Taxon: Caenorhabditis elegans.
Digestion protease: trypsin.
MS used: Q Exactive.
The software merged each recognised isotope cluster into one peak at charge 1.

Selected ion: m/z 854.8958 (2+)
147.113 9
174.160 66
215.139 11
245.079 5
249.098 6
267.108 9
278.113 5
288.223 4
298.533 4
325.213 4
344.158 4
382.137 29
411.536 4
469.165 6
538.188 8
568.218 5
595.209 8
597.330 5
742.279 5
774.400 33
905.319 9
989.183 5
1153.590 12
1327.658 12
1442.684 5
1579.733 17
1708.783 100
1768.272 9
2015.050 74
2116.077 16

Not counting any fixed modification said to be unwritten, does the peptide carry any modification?
Yes (acetylation on the N-terminus).

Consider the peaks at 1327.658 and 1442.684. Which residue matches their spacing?
With a residue mass of 115.027, aspartate (D) matches the gap of 115.026.

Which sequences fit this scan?
#1 (ac)-SHDSSGEYMVSQVLK (near certain)

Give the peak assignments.
m/z 1708.783: prec
m/z 382.137: b3
m/z 1579.733: y14
m/z 1153.590: y10
m/z 1327.658: y12
m/z 905.319: b8
m/z 147.113: y1
m/z 267.108: b2
m/z 595.209: b6-H2O
m/z 538.188: b5-H2O
m/z 469.165: b4
m/z 249.098: b2-H2O
m/z 1442.684: y13
m/z 568.218: b10²⁺

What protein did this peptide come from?
Chromo domain-containing protein (cec-6, Q22430), residues 2 to 16.

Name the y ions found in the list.
y1, y10, y12, y13 and y14.

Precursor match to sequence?
The calculated m/z comes out at 854.8960, for an error of -0.2 ppm.